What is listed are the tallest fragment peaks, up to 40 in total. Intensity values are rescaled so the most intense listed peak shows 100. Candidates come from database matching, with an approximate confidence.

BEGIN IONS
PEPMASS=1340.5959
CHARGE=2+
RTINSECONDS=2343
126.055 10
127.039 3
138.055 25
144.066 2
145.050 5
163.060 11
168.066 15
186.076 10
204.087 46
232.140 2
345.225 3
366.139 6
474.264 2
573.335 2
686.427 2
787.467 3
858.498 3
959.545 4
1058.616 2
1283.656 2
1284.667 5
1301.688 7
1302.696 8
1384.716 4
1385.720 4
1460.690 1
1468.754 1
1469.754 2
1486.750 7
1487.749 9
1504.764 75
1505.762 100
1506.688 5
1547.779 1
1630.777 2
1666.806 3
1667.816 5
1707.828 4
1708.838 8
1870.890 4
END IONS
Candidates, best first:
1) EN[Glycan:HexNAc2Hex6]VTATLVELGR [0.90]
Modified residues: an N-glycan of composition HexNAc2Hex6 on N2 | Monoisotopic mass: 2679.1744 Da | Error: +1.1 ppm | Explained intensity: 77% | Measured neutral mass: 2679.177 Da
Identified fragments: {"Y1 iso1": 1505.762, "Y1": 1504.764, "HexNAc oxonium": 204.087, "HexNAc fragment oxonium": 138.055, "HexNAc-2H2O oxonium": 168.066, "HexNAc-H2O oxonium": 186.076, "Y0 iso1": 1302.696, "Y0": 1301.688, "HexHexNAc oxonium": 366.139, "y9": 959.545, "y7": 787.467, "y3": 345.225, "y8": 858.498, "y4": 474.264, "y10": 1058.616, "y5": 573.335, "HexNAc fragment oxonium": 144.066, "y6": 686.427, "y2": 232.140}

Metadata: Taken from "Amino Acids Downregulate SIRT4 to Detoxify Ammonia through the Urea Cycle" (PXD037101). Sample organism: Mus musculus. Conditions of this sample: material: liver; extract: carbamyl-lysine peptide immunoenrichment. The protein sample was treated with trypsin for digestion. Setup: Orbitrap Fusion Lumos, HCD.